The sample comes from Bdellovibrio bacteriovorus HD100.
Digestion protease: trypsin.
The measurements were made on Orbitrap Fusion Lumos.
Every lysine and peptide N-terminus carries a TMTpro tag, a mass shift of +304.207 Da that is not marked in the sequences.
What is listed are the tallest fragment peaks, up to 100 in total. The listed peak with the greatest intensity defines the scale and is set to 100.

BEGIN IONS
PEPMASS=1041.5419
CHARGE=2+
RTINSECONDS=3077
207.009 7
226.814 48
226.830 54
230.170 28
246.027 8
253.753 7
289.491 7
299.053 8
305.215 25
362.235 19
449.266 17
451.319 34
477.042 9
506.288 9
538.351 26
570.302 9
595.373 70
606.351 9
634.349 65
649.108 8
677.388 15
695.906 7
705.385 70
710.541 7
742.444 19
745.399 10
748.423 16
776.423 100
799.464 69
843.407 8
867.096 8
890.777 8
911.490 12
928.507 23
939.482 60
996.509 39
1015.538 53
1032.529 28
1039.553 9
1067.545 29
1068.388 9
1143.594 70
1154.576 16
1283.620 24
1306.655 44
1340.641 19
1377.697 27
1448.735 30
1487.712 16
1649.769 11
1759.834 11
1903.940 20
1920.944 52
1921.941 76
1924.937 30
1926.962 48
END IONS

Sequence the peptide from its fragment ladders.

Precursor record: m/z 1041.5419 | charge 2+ | neutral mass 2081.069 Da.

y ions in order from the C-terminus, measured from water plus a proton (19.018):
y1 451.319: +432.301 = K(+304.21)
y2 538.351: +87.032 = S
y3 595.373: +57.022 = G
y4 742.444: +147.071 = F
y5 799.464: +57.020 = G
y6 928.507: +129.043 = E
y7 1015.538: +87.031 = S
y(n) 1143.594: +128.056 = maybe Q, or A + G; order not shown
y(n) 1306.655: +163.061 = Y
y(n) 1377.697: +71.042 = A
y(n) 1448.735: +71.038 = A
Last y -> MH+ (whole peptide): 633.34 = a gap of unknown composition

b ladder, read from the N-terminal end, beginning with a proton (1.007):
b1 362.235: +361.228 = G with the terminal +304.21
b2 449.266: +87.031 = S
b3 506.288: +57.022 = G
b4 634.349: +128.061 = Q
b5 705.385: +71.036 = A
b6 776.423: +71.038 = A
b7 939.482: +163.059 = Y
b8 996.509: +57.027 = G
b9 1067.545: +71.036 = A
b10 1154.576: +87.031 = S
b11 1283.620: +129.044 = E
b12 1340.641: +57.021 = G
b13 1487.712: +147.071 = F
Step from the last b ion to MH+ less water: 576.35 = a gap of unknown composition

The sequence assigned to this spectrum is GSGQAAYGASEGFGSK, and its computed mass is 2081.067 Da.

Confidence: 99%
Peaks accounted for: tag ion (305.215); b1+ (362.235); b2+ (449.266); y1+ (451.319); b3+ (506.288); y2+ (538.351); y3+ (595.373); a4+ (606.351); b4+ (634.349); a5+ (677.388); b5+ (705.385); y4+ (742.444); a6+ (748.423); b6+ (776.423); y5+ (799.464); a7+ (911.490); y6+ (928.507); b7+ (939.482); b8+ (996.509); y7+ (1015.538); p-H2O++ (1032.529); a9+ (1039.553); b9+ (1067.545); y9+ (1143.594); b10+ (1154.576); b11+ (1283.620); y10+ (1306.655); b12+ (1340.641); y11+ (1377.697); y12+ (1448.735); b13+ (1487.712)